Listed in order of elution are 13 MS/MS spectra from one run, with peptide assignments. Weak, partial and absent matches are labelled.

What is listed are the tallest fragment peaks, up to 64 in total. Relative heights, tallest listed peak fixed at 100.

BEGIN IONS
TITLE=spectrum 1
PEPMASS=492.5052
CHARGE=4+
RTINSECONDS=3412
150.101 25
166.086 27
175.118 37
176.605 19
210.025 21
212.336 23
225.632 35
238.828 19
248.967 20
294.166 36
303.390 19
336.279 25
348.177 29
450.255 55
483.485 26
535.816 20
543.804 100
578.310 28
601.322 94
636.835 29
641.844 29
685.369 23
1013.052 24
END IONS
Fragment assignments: 175.118: y1 +R, 543.804: y10++, 601.322: y11++ +N[+0.9840], 636.835: y12++ +A, 294.166: b2 +RH, 450.255: b4 +VG, 225.632: b4++, 348.177: b6++ +MN
Match: RHVGMNAN[+0.9840]GSRIVSSPQR - 40%

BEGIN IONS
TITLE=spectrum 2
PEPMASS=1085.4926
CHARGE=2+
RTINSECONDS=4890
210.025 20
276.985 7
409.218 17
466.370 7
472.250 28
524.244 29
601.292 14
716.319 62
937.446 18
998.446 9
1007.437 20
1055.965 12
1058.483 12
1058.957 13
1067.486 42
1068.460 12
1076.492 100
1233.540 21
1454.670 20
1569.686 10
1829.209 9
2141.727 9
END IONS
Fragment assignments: 409.218: y3 +YAR, 524.244: y4 +D, 937.446: y8, 1454.670: y13, 1569.686: y14 +N[+0.9840], 1007.437: y18++, 472.250: b4, 601.292: b5 +E, 716.319: b6 +N[+0.9840], 1233.540: b11, 1076.492: p-H2O++
Match: RSLDEN[+0.9840]GFPTDARADDYAR - 90%

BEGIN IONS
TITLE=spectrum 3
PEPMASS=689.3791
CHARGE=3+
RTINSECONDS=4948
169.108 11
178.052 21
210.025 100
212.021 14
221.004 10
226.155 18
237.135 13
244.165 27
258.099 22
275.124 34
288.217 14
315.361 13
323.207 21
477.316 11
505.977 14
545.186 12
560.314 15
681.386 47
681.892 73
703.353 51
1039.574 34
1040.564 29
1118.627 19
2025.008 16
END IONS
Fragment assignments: 244.165: y2 +PK, 1039.574: y8, 681.386: y11++ +PPK, 275.124: b2 +HH, 703.353: b6, 226.155: y2-H2O, 323.207: int. PPK, 681.892: y11++ iso1
Match: HHVLTDPPKPIQWRDPK selected as M+2 - 90%

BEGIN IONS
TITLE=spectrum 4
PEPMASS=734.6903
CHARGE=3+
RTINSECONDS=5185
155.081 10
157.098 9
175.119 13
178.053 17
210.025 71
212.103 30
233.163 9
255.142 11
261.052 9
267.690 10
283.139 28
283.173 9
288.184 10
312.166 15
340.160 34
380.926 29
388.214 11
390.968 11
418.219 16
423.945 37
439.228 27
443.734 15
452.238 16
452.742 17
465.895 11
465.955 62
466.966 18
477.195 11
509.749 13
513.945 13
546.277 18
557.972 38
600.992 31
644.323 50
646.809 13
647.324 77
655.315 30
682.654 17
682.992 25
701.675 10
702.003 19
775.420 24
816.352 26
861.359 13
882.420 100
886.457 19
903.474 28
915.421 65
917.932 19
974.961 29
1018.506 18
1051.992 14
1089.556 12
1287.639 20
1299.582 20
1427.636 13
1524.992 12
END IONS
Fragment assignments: 175.119: y1 +R, 418.219: y3 +WG, 546.277: y4 +Q, 647.324: y5 +T, 775.420: y6 +K, 388.214: y6++, 903.474: y7 +Q, 452.238: y7++, 1018.506: y8 +D, 509.749: y8++, 1089.556: y9 +A, 1287.639: y11 +PT, 644.323: y11++, 882.420: y15++, 917.932: y16++ +A, 974.961: y18++ +GG, 682.654: y19+++ +P, 1051.992: y20++ +G, 157.098: b2 +VG, 439.228: b6, 915.421: b10, 1299.582: b14, 1427.636: b15 +Q, 886.457: y7-NH3, 443.734: y7-NH3++, 155.081: int. GP, 212.103: int. GPG, 283.139: int. PGGA, 477.195: int. PIE[+21.9819]D, 452.742: y7++ iso1, 682.992: y19+++ iso1
Match: VGPGGAPIEDPTADQKTQWGR, carrying a sodium ion in place of a proton (+21.982 Da) at an undetermined site - 90%

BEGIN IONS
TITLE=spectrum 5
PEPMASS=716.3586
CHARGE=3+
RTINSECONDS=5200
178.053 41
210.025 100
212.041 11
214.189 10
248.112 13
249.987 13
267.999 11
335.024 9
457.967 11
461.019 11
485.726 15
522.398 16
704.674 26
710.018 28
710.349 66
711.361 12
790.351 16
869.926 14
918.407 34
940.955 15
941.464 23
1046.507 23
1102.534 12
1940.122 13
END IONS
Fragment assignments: 790.351: y6, 918.407: y7 +Q, 1046.507: y8 +K, 869.926: y14++, 940.955: y16++ +AA, 248.112: b2-H2O, 711.361: b7-H2O, 710.018: p-H2O+++, 710.349: p-H2O+++ iso1, 941.464: y16++ iso1
Match: QHAAHALEELKQDEELER selected as M+1 - 90%

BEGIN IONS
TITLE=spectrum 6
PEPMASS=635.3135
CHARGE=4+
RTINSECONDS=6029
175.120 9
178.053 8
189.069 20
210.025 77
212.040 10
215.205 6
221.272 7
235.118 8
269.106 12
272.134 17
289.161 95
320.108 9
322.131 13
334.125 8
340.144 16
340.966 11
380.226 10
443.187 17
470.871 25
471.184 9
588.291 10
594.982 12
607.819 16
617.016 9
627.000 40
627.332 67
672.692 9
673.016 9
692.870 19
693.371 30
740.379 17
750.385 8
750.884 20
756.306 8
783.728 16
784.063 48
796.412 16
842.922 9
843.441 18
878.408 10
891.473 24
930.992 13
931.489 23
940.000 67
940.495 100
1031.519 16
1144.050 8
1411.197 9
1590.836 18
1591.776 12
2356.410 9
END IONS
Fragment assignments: 175.120: y1 +R, 289.161: y2 +N, 607.819: y10++, 692.870: y12++ +GL, 750.385: y13++ +D, 891.473: y16++ +PGK, 940.000: y17++ +P, 627.000: y17+++, 672.692: y18+++ +H, 783.728: y21+++ +MAM, 189.069: b2 +GM, 320.108: b3 +M, 756.306: b7, 272.134: y2-NH3, 930.992: y17-H2O++, 931.489: y17-NH3++, 334.125: int. MMA, 340.144: int. AMH, 471.184: int. MAMH, 627.332: y17+++ iso1, 693.371: y12++ iso1, 750.884: y13++ iso1, 784.063: y21+++ iso1, 940.495: y17++ iso1
Match: GMMAMHPPGKDGLLMPDRVVDNR selected as M+1 - 90%

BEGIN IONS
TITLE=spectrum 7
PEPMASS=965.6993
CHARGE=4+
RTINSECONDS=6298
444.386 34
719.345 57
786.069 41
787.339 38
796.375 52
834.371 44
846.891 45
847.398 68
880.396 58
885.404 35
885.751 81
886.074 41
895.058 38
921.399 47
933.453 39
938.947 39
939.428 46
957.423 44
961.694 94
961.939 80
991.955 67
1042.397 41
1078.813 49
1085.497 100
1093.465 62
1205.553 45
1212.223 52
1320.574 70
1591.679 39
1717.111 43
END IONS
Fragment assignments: 719.345: y6, 834.371: y7 +D, 921.399: y8 +S, 1205.553: y11 +LGN, 1320.574: y12 +D, 991.955: y18++, 938.947: b15++, 885.404: b22+++
Match: KVDHFHANNQYQHAWPLLSHDDLGNSDQSNNTR selected as M+1 - 45%

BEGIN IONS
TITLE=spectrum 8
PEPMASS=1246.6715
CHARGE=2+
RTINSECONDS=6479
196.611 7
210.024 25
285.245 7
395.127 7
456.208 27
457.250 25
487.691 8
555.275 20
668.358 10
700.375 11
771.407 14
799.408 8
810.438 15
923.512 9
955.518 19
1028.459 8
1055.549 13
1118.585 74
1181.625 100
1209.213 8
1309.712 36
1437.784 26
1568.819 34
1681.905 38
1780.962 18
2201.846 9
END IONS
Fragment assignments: 457.250: y4, 700.375: y7 +GSV, 771.407: y8 +A, 955.518: y10 +LA, 1181.625: y12 +PE, 1309.712: y13 +K, 1437.784: y14 +Q, 1568.819: y15 +M, 1681.905: y16 +L, 1780.962: y17 +V, 1118.585: y21++, 810.438: b8, 923.512: b9 +L, 456.208: int. PTQE, 555.275: int. PTQEV, 668.358: int. PTQEVL
Match: AAIPTQEVLMQKPELAAGSVPNAR selected as M+1 - 90%

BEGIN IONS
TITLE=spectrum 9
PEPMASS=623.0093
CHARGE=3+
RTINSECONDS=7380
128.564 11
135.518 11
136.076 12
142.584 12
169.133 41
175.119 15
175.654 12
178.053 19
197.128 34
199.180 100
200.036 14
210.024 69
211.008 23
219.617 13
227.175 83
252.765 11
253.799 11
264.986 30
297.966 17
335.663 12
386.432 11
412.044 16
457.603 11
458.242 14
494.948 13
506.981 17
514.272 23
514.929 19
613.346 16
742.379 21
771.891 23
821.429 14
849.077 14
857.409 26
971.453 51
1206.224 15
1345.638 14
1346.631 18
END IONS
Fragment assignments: 175.119: y1 +R, 514.272: y4 +THT, 613.346: y5 +V, 742.379: y6 +E, 857.409: y7 +N[+0.9840], 971.453: y8 +N, 1345.638: y11 +FNL, 227.175: b2 +II, 199.180: a2, 458.242: int. PVFN, 1346.631: y11 iso1
Match: IIVPVFNLNN[+0.9840]EVTHTR - 98%

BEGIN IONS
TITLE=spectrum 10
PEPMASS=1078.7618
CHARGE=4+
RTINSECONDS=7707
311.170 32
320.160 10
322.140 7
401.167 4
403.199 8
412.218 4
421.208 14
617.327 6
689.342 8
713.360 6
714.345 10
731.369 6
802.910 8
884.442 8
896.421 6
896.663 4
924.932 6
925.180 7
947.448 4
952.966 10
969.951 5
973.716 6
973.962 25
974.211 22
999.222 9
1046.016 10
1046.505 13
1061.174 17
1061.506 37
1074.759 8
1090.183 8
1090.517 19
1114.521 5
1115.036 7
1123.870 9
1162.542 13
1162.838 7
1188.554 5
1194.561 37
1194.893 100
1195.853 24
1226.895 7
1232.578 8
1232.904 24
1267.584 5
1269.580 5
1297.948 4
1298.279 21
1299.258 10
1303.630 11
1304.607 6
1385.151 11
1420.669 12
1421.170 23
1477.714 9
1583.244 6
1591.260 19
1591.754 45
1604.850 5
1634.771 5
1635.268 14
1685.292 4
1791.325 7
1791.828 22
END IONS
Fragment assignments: 689.342: y12++, 802.910: y14++ +NL, 884.442: y15++ +Y, 952.966: y16++ +H, 1046.016: y17++ +W, 1303.630: y21++, 1385.151: y22++ +Y, 1420.669: y23++ +A, 947.448: y23+++, 1591.260: y26++ +PML, 1061.174: y26+++, 1634.771: y27++ +S, 1090.183: y27+++, 1685.292: y28++ +T, 1123.870: y28+++, 1791.325: y30++ +PD, 1194.561: y30+++, 1232.578: y31+++ +N, 1297.948: y33+++ +PV, 320.160: b3 +VGY, 421.208: b4 +T, 617.327: b6 +PV, 731.369: b7 +N, 403.199: b4-H2O, 713.360: b7-H2O, 714.345: b7-NH3, 311.170: int. PVN, 322.140: int. GYT, 401.167: int. PDTS, 412.218: int. TPVN, 1061.506: y26+++ iso1, 1090.517: y27+++ iso1, 1194.893: y30+++ iso1, 1232.904: y31+++ iso1, 1421.170: y23++ iso1, 1591.754: y26++ iso1, 1635.268: y27++ iso1, 1791.828: y30++ iso1
Match: VGYTPVNPDTSPMLAYSQYHWHYNLPQGMERPHGVNR - 90%
Termini: one end was not made by the enzyme

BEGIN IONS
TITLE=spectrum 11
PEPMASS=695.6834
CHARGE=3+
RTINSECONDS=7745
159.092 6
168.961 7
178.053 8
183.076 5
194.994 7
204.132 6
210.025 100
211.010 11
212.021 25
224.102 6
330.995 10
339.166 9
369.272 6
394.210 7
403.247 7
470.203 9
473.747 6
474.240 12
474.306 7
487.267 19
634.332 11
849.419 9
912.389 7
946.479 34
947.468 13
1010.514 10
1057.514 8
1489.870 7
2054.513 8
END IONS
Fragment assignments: 204.132: y2 +GK, 487.267: y4 +PW, 634.332: y5 +F, 849.419: y8 +SGA, 946.479: y9 +P, 473.747: y9++, 339.166: b4, 470.203: b5 +M, 1010.514: b10, 1057.514: y10-NH3, 224.102: b3-H2O, 159.092: Imm-W
Match: SGPPMPTTLQQPSGAFPWGK selected as M+1 - 90%

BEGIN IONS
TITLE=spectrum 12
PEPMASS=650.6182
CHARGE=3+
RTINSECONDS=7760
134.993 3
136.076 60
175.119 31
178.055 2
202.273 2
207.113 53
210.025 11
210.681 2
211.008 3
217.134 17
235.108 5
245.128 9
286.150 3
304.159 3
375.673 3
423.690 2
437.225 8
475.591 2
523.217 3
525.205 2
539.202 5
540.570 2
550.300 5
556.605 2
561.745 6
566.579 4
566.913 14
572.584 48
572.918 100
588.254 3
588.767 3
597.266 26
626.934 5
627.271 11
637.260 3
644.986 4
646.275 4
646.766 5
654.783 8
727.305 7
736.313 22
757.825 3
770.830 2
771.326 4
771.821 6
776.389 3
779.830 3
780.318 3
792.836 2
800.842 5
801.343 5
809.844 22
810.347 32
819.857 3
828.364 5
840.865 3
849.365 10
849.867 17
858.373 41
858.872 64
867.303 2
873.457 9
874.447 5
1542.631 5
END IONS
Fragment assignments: no assignments
Match: none found

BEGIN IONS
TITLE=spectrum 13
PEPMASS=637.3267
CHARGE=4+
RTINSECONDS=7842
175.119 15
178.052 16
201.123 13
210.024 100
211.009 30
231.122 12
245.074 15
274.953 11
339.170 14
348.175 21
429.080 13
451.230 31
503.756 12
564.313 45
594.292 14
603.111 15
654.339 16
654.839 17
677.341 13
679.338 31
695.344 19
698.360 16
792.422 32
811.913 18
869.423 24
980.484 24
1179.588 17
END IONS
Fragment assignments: 175.119: y1 +R, 451.230: y3 +FE, 564.313: y4 +L, 679.338: y5 +D, 792.422: y6 +L, 980.484: y8 +GM, 1179.588: y10 +AQ, 654.339: y11++ +K, 869.423: y15++, 594.292: b5, 695.344: b6 +T, 348.175: b6++, 811.913: b15++, 677.341: b6-H2O, 339.170: b6-H2O++, 245.074: int. DE, 654.839: y11++ iso1
Match: KHAQETLDEVSKAQGMLDLFER selected as M+1 - 99%

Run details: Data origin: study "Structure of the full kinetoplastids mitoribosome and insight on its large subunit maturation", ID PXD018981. Species listed for the study: Leishmania tarentolae and Trypanosoma cruzi cruzi. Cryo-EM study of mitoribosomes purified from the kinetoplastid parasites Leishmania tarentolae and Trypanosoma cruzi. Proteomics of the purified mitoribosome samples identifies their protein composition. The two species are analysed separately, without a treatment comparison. Proteins precipitated in cold ammonium acetate/methanol, digested with trypsin, analysed by nanoLC-MS/MS on a Q Exactive Plus with EASY-nanoLC 1000, label-free. Protease: trypsin.